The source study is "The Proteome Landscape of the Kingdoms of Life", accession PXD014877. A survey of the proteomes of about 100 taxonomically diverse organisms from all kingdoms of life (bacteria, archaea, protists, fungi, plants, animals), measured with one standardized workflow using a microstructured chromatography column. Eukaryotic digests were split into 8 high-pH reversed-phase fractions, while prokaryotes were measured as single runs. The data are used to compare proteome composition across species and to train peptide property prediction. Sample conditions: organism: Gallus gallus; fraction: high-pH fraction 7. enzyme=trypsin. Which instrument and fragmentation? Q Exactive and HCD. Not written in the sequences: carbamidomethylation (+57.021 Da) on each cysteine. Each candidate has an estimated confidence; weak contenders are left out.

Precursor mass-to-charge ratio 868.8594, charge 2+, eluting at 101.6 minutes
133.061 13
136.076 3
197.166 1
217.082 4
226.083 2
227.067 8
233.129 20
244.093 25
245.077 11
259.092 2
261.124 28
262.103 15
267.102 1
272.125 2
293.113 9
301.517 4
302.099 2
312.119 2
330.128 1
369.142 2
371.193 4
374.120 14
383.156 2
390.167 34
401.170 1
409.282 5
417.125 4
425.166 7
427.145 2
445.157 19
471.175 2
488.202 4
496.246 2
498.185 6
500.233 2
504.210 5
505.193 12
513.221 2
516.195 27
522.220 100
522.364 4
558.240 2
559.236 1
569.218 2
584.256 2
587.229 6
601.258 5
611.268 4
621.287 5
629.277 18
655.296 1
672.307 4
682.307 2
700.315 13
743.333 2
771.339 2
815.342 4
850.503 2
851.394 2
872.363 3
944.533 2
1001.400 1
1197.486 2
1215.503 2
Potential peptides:
- DEEAALADGEDVPYEN, probability 99%
PTMs: none; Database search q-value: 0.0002; Measured neutral mass: 1735.704 Da; Peptide ends: one end was not made by the enzyme; Order not fixed by the main ion series: D1-E2
Peak assignments: 133.061 is y1; 262.103 is y2; 425.166 is y3; 522.220 is y4; 621.287 is y5; 245.077 is b2; 374.120 is b3; 445.157 is b4; 516.195 is b5; 629.277 is b6; 700.315 is b7; 815.342 is b8; 872.363 is b9; 1001.400 is b10; 1215.503 is b12; 244.093 is y2-H2O; 504.210 is y4-H2O; 505.193 is y4-NH3; 227.067 is b2-H2O; 427.145 is b4-H2O; 498.185 is b5-H2O; 611.268 is b6-H2O; 682.307 is b7-H2O; 1197.486 is b12-H2O; 217.082 is a2; 488.202 is a5; 233.129 is int PY-CO; 259.092 is int EE; 261.124 is int PY; 272.125 is int EAA; 293.113 is int YE; 302.099 is int DGE; 312.119 is int EEA-H2O; 330.128 is int EEA; 371.193 is int ALAD; 390.167 is int PYE; 401.170 is int EEAA; 417.125 is int DGED; 136.076 is immonium Y